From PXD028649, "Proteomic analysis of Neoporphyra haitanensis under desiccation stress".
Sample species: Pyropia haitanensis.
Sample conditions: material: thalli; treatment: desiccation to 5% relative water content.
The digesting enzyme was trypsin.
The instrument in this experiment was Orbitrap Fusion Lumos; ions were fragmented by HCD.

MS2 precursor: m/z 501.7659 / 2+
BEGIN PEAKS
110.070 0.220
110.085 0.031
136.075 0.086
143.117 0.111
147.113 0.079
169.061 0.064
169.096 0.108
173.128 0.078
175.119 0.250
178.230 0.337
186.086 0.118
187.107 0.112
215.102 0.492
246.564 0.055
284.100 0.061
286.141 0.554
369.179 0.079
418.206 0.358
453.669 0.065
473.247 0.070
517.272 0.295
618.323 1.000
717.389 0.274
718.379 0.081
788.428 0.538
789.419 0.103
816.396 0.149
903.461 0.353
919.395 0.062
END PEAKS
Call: VDAVTVGADR (confident)
Mods: none
Mass error: +3.1 ppm
Share of listed intensity explained: 68%
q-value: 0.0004
Source protein: Uncharacterized protein (I4F81_001052, A0ACC3BLT0)
Residues: 258-267
Observed mass: 1001.517 Da
Residues whose order the peaks leave open: G7-D9
Marked peaks: y1 = 175.119, a2 = 187.107, b2 = 215.102, b3 = 286.141, y4 = 418.206, y5 = 517.272, y6 = 618.323, y7 = 717.389, y8 = 788.428, y9 = 903.461